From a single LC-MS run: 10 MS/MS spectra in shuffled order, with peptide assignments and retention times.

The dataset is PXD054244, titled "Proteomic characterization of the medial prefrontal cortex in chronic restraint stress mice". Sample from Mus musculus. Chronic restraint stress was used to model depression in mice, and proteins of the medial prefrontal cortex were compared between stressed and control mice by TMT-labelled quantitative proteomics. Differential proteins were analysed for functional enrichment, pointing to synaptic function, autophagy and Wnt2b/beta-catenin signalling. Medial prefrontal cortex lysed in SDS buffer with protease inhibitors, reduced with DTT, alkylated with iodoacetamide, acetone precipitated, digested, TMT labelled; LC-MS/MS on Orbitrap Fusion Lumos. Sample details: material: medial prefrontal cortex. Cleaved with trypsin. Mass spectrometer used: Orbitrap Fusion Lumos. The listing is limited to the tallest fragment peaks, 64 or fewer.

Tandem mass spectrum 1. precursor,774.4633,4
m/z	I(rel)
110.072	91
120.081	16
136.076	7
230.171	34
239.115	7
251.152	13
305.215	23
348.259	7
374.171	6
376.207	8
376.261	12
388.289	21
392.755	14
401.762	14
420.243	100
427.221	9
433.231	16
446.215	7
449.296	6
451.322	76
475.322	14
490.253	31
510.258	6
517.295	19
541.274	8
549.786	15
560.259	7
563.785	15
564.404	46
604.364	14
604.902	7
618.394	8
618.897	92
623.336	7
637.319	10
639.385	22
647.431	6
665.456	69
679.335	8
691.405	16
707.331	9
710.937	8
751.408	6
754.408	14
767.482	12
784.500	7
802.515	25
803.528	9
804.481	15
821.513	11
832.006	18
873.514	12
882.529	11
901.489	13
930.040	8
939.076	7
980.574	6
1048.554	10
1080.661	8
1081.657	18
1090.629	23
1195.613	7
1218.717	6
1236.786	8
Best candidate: [TMTpro]-AVESLK[TMTpro]PSIETLSTDLHTIK[TMTpro] (confidence 0.99)
Ion assignments: 110.072 -> H immonium | 239.115 -> internal-HT | 251.152 -> internal-LH | 305.215 -> tag ion | 348.259 -> a1 | 392.755 -> y4-H2O^2 | 401.762 -> y4^2 | 427.221 -> internal-PSIE | 449.296 -> y5-H2O^2 | 451.322 -> y1 | 475.322 -> b2 | 564.404 -> y2 | 604.364 -> b3 | 618.897 -> b6^2 | 665.456 -> y3 | 691.405 -> b4 | 710.937 -> b8^2 | 767.482 -> b9^2 | 784.500 -> y4-H2O | 802.515 -> y4 | 804.481 -> b5 | 832.006 -> b10^2 | 873.514 -> b11-H2O^2 | 882.529 -> b11^2 | 930.040 -> y14^2 | 939.076 -> b12^2 | 1090.629 -> b15^2 | 1218.717 -> y8 | 1236.786 -> b6
Likely co-fragmented peptide: [TMTpro]-DPPHNNFFFFDGMK[TMTpro] (3+), giving 517.295 -> b2 | 639.385 -> y3 | 751.408 -> b4 | 754.408 -> y4 | 1048.554 -> y6 | 1195.613 -> y7
RT (min): 50.0

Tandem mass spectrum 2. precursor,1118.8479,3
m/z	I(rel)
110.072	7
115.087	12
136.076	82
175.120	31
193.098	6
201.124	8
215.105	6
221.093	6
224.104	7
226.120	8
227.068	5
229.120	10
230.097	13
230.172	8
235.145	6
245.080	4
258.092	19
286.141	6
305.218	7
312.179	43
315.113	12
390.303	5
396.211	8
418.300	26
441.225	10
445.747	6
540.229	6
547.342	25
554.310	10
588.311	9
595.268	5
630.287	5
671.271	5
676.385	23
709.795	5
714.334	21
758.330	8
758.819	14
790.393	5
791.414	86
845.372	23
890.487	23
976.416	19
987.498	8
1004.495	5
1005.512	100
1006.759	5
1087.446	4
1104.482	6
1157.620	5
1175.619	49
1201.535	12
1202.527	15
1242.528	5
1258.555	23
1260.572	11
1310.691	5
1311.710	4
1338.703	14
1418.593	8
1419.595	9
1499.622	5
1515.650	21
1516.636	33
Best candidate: [TMTpro]-LEEDVDLGYVEDGTPC[Carbamidomethyl]GPQMMC[Carbamidomethyl]LEHR (confidence 0.99)
Ion assignments: 110.072 -> H immonium | 136.076 -> Y immonium | 175.120 -> y1 | 193.098 -> internal-GY-CO | 201.124 -> internal-DL-CO | 215.105 -> internal-DV | 221.093 -> internal-GY | 226.120 -> internal-PQ | 227.068 -> internal-ED-H2O | 229.120 -> internal-DL | 230.097 -> internal-PC[Carbamidomethyl]-CO | 245.080 -> internal-ED | 258.092 -> internal-PC[Carbamidomethyl] | 286.141 -> internal-DLG | 305.218 -> tag ion | 312.179 -> y2 | 315.113 -> internal-PC[Carbamidomethyl]G | 390.303 -> a1 | 418.300 -> b1 | 441.225 -> y3 | 540.229 -> internal-C[Carbamidomethyl]LEH | 547.342 -> b2 | 554.310 -> y4 | 671.271 -> internal-PC[Carbamidomethyl]GPQM | 676.385 -> b3 | 709.795 -> y11^2 | 714.334 -> y5 | 758.330 -> y12^2 | 791.414 -> b4 | 845.372 -> y6 | 890.487 -> b5 | 976.416 -> y7 | 987.498 -> b6-H2O | 1005.512 -> b6 | 1087.446 -> y8-NH3 | 1104.482 -> y8 | 1157.620 -> b8-H2O | 1175.619 -> b8 | 1201.535 -> y9 | 1258.555 -> y10 | 1310.691 -> a9 | 1338.703 -> b9 | 1418.593 -> y11 | 1419.595 -> y11 isotope | 1515.650 -> y12
RT (min): 46.9

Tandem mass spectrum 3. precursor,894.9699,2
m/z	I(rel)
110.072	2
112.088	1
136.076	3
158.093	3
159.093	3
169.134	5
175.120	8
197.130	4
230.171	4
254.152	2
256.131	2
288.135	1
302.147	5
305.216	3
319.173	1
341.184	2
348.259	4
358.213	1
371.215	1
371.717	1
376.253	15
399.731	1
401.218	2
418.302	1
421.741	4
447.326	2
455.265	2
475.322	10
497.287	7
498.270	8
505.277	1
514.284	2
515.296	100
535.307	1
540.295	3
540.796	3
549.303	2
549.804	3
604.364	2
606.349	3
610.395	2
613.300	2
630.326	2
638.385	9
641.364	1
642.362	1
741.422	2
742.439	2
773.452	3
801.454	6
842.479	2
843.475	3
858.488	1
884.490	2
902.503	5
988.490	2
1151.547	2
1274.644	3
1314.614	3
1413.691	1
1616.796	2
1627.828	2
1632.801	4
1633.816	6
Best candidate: [TMTpro]-AVYYTWADPVGSR (confidence 0.99)
Ion assignments: 112.088 -> R-NH3 immonium | 136.076 -> Y immonium | 158.093 -> y1-NH3 | 159.093 -> W immonium | 169.134 -> internal-PV-CO | 175.120 -> y1 | 197.130 -> internal-PV | 254.152 -> internal-PVG | 288.135 -> internal-TW | 302.147 -> y3-NH3 | 305.216 -> tag ion | 319.173 -> y3 | 341.184 -> internal-PVGS | 348.259 -> a1 | 376.253 -> b1 | 401.218 -> y4-NH3 | 447.326 -> a2 | 475.322 -> b2 | 497.287 -> y5-H2O | 498.270 -> y5-NH3 | 515.296 -> y5 | 610.395 -> a3 | 613.300 -> y6-NH3 | 630.326 -> y6 | 638.385 -> b3 | 773.452 -> a4 | 801.454 -> b4 | 884.490 -> b5-H2O | 902.503 -> b5 | 988.490 -> y9 | 1151.547 -> y10 | 1274.644 -> b8 | 1314.614 -> y11 | 1413.691 -> y12
RT (min): 44.5

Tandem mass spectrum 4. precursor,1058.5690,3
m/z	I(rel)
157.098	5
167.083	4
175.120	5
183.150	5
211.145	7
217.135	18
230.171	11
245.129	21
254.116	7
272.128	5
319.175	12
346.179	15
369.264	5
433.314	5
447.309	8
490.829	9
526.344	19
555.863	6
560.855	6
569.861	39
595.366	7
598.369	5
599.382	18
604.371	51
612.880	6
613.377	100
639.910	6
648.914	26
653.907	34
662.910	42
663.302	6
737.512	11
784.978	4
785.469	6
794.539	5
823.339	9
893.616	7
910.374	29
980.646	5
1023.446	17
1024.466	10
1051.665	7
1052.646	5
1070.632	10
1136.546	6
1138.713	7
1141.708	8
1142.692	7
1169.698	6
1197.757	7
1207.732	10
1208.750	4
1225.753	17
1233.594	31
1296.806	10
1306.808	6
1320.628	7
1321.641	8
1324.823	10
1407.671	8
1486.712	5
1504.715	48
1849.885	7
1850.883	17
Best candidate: [TMTpro]-K[TMTpro]GVSASSVPFTPSSPLLSC[Carbamidomethyl]SQEGSR (confidence 0.99)
Ion assignments: 157.098 -> internal-GV | 175.120 -> y1 | 183.150 -> internal-PL-CO | 211.145 -> internal-PL | 245.129 -> y2-NH3 | 254.116 -> internal-PSS-H2O | 272.128 -> internal-PSS | 319.175 -> y3 | 346.179 -> internal-PFT | 369.264 -> b1^2 | 447.309 -> b3^2 | 490.829 -> b4^2 | 526.344 -> b5^2 | 560.855 -> b6-H2O^2 | 569.861 -> b6^2 | 604.371 -> b7-H2O^2 | 613.377 -> b7^2 | 653.907 -> b8-H2O^2 | 662.910 -> b8^2 | 663.302 -> y6 | 737.512 -> b1 | 784.978 -> b10^2 | 794.539 -> b2 | 823.339 -> y7 | 893.616 -> b3 | 910.374 -> y8 | 980.646 -> b4 | 1023.446 -> y9 | 1136.546 -> y10 | 1138.713 -> b6 | 1197.757 -> a7 | 1207.732 -> b7-H2O | 1225.753 -> b7 | 1233.594 -> y11 | 1306.808 -> b8-H2O | 1320.628 -> y12 | 1321.641 -> y12 isotope | 1324.823 -> b8 | 1407.671 -> y13 | 1486.712 -> y14-H2O | 1504.715 -> y14 | 1849.885 -> y17
RT (min): 39.3

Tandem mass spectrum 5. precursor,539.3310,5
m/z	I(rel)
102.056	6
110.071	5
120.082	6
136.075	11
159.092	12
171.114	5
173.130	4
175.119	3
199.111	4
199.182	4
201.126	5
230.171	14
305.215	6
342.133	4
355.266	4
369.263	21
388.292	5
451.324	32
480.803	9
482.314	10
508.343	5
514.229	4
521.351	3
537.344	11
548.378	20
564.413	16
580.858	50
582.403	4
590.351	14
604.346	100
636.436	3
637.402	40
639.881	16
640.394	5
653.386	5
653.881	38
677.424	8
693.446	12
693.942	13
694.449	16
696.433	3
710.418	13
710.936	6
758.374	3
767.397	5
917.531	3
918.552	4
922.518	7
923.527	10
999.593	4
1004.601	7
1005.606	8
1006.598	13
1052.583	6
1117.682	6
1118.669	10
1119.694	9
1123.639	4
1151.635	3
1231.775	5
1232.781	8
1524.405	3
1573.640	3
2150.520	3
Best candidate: [TMTpro]-K[TMTpro]PEDEVLISIQQRPK[TMTpro] (confidence 0.99)
Ion assignments: 102.056 -> E immonium | 173.130 -> internal-IS-CO | 201.126 -> internal-IS | 305.215 -> tag ion | 342.133 -> internal-PED | 369.263 -> b1^2 | 451.324 -> y1 | 480.803 -> y5^2 | 482.314 -> b3^2 | 537.344 -> y6^2 | 548.378 -> y2 | 580.858 -> y7^2 | 604.346 -> b5^2 | 637.402 -> y8^2 | 653.881 -> b6^2 | 693.942 -> y9^2 | 694.449 -> y9^2 isotope | 710.418 -> b7^2
RT (min): 36.2

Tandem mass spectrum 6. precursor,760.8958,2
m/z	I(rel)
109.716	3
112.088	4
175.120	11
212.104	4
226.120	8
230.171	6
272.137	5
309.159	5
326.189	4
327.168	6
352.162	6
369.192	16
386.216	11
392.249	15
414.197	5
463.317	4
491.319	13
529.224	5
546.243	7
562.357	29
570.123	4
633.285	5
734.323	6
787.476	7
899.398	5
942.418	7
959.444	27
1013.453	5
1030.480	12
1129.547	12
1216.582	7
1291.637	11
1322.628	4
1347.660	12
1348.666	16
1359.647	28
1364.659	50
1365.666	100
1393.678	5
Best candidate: [TMTpro]-SVAPQTSC[Carbamidomethyl]PNR (confidence 0.99)
Ion assignments: 112.088 -> R-NH3 immonium | 175.120 -> y1 | 212.104 -> internal-PN | 226.120 -> internal-PQ | 272.137 -> y2-NH3 | 309.159 -> internal-PQT-H2O | 327.168 -> internal-PQT | 369.192 -> y3-NH3 | 386.216 -> y3 | 392.249 -> b1 | 463.317 -> a2 | 491.319 -> b2 | 529.224 -> y4-NH3 | 546.243 -> y4 | 562.357 -> b3 | 633.285 -> y5 | 734.323 -> y6 | 787.476 -> b5 | 942.418 -> y8-NH3 | 959.444 -> y8 | 1013.453 -> y9-NH3 | 1030.480 -> y9 | 1129.547 -> y10
RT (min): 20.5

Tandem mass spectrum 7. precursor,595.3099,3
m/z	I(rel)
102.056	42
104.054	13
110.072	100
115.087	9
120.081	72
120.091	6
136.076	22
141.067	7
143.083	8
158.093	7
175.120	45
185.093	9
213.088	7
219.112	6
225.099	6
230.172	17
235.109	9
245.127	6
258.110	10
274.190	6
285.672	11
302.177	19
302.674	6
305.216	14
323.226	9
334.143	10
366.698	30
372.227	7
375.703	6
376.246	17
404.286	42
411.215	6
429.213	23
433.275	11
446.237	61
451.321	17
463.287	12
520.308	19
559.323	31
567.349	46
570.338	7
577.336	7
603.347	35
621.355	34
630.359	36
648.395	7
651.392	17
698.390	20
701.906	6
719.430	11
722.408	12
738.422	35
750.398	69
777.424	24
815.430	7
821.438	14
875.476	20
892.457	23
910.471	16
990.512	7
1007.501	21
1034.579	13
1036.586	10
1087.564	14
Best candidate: [TMTpro]-ASGTEAADFALPSSR (confidence 0.99)
Ion assignments: 102.056 -> E immonium | 115.087 -> internal-AA-CO | 120.081 -> F immonium | 143.083 -> internal-AA | 158.093 -> y1-NH3 | 175.120 -> y1 | 185.093 -> internal-PS | 219.112 -> internal-FA | 245.127 -> y2-NH3 | 258.110 -> internal-AAD | 305.216 -> tag ion | 334.143 -> internal-ADF | 429.213 -> y4-NH3 | 446.237 -> y4 | 463.287 -> b2 | 520.308 -> b3 | 559.323 -> y5 | 603.347 -> b4-H2O | 621.355 -> b4 | 630.359 -> y6 | 722.408 -> a5 | 750.398 -> b5 | 777.424 -> y7 | 821.438 -> b6 | 1007.501 -> b8
RT (min): 35.8

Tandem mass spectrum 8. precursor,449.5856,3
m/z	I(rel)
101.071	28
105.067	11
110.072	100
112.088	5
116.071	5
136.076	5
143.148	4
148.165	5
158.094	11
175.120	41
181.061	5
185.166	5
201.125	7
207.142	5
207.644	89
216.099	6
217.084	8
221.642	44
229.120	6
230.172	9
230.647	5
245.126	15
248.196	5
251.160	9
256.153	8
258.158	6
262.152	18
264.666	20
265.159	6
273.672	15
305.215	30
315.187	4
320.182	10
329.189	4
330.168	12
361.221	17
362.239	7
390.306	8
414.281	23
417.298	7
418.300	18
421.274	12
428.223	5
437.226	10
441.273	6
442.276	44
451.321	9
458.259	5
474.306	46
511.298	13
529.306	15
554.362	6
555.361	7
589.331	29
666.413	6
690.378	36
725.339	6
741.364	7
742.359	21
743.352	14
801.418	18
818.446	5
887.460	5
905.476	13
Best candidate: [TMTpro]-HSQTDLVSR (confidence 0.99)
Ion assignments: 101.071 -> Q immonium | 110.072 -> H immonium | 112.088 -> R-NH3 immonium | 158.094 -> y1-NH3 | 175.120 -> y1 | 201.125 -> internal-DL-CO | 216.099 -> internal-SQ | 217.084 -> internal-TD | 221.642 -> b1^2 | 229.120 -> internal-DL | 245.126 -> y2-NH3 | 256.153 -> b2-H2O^2 | 262.152 -> y2 | 265.159 -> b2^2 | 305.215 -> tag ion | 320.182 -> b3-H2O^2 | 329.189 -> b3^2 | 330.168 -> internal-TDL | 361.221 -> y3 | 414.281 -> a1 | 428.223 -> b5-H2O^2 | 437.226 -> b5^2 | 442.276 -> b1 | 474.306 -> y4 | 511.298 -> b2-H2O | 529.306 -> b2 | 589.331 -> y5 | 690.378 -> y6 | 801.418 -> y7-NH3 | 818.446 -> y7 | 887.460 -> y8-H2O | 905.476 -> y8
RT (min): 19.8

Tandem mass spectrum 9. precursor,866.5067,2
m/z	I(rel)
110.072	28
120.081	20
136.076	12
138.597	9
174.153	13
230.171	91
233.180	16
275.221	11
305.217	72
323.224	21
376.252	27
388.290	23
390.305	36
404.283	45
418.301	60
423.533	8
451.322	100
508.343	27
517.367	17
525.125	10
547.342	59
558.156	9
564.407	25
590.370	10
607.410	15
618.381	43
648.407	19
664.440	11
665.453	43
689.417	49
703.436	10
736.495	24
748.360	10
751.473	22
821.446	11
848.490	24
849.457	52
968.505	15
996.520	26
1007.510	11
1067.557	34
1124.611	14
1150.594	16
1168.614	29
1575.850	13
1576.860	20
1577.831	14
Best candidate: [TMTpro]-IEAAC[Carbamidomethyl]FATIK[TMTpro] (confidence 0.99)
Ion assignments: 120.081 -> F immonium | 305.217 -> tag ion | 390.305 -> a1 | 418.301 -> b1 | 451.322 -> y1 | 547.342 -> b2 | 564.407 -> y2 | 618.381 -> b3 | 665.453 -> y3 | 689.417 -> b4 | 736.495 -> y4 | 849.457 -> b5 | 996.520 -> b6 | 1067.557 -> b7 | 1150.594 -> b8-H2O | 1168.614 -> b8
RT (min): 43.4

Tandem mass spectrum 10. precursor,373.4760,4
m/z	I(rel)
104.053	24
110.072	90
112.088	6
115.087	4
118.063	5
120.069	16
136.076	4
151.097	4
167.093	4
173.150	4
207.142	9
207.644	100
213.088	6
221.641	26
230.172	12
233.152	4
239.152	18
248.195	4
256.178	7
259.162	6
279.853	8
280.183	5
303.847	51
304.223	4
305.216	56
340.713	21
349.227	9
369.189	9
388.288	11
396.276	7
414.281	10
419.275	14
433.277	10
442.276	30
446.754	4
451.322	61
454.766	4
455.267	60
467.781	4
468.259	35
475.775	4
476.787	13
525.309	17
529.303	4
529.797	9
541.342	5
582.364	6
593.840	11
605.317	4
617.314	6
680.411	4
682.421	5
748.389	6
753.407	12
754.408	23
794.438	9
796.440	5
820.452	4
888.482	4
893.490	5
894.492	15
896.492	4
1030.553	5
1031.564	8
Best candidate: [TMTpro]-HVRPDMK[TMTpro] (confidence 0.99)
Ion assignments: 104.053 -> M immonium | 110.072 -> H immonium | 112.088 -> R-NH3 immonium | 213.088 -> internal-PD | 221.641 -> b1^2 | 233.152 -> b3^3 | 256.178 -> internal-VR | 303.847 -> b5^3 | 305.216 -> tag ion | 340.713 -> b3-NH3^2 | 349.227 -> b3^2 | 369.189 -> internal-RPD | 414.281 -> a1 | 442.276 -> b1 | 446.754 -> b5-NH3^2 | 451.322 -> y1 | 455.267 -> b5^2 | 468.259 -> internal-VRPD | 475.775 -> y5^2 | 525.309 -> y6^2 | 541.342 -> b2 | 582.364 -> y2 | 680.411 -> b3-NH3 | 794.438 -> y4
RT (min): 20.3